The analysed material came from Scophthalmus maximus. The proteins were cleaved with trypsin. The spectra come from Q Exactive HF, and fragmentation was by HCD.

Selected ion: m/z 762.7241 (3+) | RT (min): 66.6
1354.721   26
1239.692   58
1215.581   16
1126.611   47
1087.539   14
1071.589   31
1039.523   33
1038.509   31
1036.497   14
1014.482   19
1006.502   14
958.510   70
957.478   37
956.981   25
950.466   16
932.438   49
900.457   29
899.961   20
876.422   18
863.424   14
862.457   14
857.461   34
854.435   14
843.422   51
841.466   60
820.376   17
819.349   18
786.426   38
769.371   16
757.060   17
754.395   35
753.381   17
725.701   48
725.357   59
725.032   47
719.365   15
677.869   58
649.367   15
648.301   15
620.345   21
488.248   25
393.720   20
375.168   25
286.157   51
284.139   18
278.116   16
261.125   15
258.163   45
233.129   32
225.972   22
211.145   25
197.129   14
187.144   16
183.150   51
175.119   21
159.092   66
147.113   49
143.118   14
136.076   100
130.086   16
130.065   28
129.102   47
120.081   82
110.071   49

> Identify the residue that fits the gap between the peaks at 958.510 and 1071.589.
That is a gap of 113.079, so it matches leucine or isoleucine (L/I) (residue mass 113.084).

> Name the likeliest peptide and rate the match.
LPYNLSEDPWLTAHNFLQK, probability 99%

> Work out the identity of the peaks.
110.071 (imm(H)), 120.081 (imm(F)), 129.102 (y1-18), 130.086 (y1-17), 136.076 (imm(Y)), 147.113 (y1), 159.092 (imm(W)), 183.150 (a2), 211.145 (b2), 233.129 (int(PY-28)), 261.125 (int(PY)), 278.116 (int(YN)), 284.139 (int(PW)), 375.168 (int(PYN)), 393.720 (y6^2+), 488.248 (b4), 649.367 (y5), 677.869 (y11^2+), 725.032 (y18^3+), 786.426 (y6), 843.422 (y14^2+), 857.461 (y7), 876.422 (b15^2+), 899.961 (y15^2+), 900.457 (y15^2+ iso1), 932.438 (b8), 956.981 (y16^2+), 957.478 (y16^2+ iso1), 958.510 (y8), 1006.502 (b17^2+), 1038.509 (y17^2+), 1071.589 (y9), 1215.581 (b10), 1354.721 (y11)